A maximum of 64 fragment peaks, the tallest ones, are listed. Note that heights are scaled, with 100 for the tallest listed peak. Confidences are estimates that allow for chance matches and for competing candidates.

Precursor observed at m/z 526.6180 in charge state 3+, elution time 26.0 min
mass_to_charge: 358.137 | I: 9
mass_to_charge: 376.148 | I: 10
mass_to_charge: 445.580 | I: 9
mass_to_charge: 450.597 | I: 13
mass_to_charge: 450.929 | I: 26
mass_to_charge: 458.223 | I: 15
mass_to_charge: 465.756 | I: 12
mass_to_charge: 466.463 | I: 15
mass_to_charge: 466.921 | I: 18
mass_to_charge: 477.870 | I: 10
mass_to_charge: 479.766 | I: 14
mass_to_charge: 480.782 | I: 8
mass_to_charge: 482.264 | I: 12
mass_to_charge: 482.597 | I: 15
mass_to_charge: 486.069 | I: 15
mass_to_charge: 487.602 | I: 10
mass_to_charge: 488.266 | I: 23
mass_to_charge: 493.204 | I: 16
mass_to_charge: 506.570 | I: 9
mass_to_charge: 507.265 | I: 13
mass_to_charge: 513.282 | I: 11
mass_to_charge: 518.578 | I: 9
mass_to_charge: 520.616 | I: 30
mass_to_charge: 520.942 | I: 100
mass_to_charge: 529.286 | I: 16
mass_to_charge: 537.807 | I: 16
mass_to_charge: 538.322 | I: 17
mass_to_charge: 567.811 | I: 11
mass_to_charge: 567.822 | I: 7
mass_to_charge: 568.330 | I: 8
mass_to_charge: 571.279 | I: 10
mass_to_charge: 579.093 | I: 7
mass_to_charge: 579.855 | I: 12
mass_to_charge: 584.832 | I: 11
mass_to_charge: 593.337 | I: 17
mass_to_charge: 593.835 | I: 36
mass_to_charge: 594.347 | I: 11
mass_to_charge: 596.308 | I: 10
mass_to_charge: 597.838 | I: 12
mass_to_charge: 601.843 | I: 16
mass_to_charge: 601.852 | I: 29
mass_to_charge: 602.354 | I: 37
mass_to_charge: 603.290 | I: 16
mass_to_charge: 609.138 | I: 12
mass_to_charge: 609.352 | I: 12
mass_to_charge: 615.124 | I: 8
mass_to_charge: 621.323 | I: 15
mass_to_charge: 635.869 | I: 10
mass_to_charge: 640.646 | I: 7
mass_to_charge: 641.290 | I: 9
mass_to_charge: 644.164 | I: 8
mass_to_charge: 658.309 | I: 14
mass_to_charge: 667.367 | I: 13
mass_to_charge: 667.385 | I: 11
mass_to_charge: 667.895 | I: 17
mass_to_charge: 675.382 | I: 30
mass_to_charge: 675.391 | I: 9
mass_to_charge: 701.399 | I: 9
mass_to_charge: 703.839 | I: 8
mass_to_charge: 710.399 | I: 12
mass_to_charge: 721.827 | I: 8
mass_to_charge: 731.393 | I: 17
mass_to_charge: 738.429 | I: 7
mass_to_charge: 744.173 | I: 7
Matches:
1) (ac)-GEFKVHRVRFFN, 90%
Formula: C74H108N22O17; Mass error: +3.7 ppm; Bond coverage: 4 of 11; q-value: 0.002; From protein: U3 small nucleolar RNA-associated protein 4 homolog (Utp4, Q8R2N2); Protein positions: 2-13; Measured neutral mass: 1576.832 Da; Order not fixed by the main ion series: G1-E2, H6-N12
Peak labels:
488.266  y7^2
537.807  y8^2
601.852  y9^2
675.382  y10^2
376.148  b3
529.286  y8-17^2
593.337  y9-17^2
731.393  y11-17^2
358.137  b3-18
567.811  b9-17^2
520.616  p-18^3
520.942  p-17^3
602.354  y9^2 M+1

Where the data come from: Origin (species): Mus musculus. Recorded for this sample: material: liver; extract: endogenous peptide extract. There was no protease digestion in this experiment. Acquired on timsTOF HT.